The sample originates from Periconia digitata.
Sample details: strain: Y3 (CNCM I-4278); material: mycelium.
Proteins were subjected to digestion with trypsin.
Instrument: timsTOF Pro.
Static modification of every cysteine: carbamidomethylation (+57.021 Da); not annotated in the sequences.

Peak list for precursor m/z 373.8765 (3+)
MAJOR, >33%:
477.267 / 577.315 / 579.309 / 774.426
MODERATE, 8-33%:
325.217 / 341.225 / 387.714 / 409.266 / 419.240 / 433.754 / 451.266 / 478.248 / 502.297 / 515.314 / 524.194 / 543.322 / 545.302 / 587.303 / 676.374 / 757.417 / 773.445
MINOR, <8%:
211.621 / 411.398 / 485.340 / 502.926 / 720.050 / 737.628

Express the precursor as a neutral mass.
Taking the proton mass 1.00728 off the m/z and then multiplying by 3 gives 1118.608 Da.

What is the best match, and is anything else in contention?
AFKPVTGMLR (prob. 0.98)

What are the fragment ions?
419.24 [y3]; 451.27 [y8^2]; 543.32 [b5]; 577.32 [y5]; 676.37 [y6]; 773.45 [y7]

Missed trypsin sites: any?
Zero missed sites.

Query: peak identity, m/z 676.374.
What appears at m/z 676.374 is y6, namely the last 6 residues (VTGMLR), charge 1+.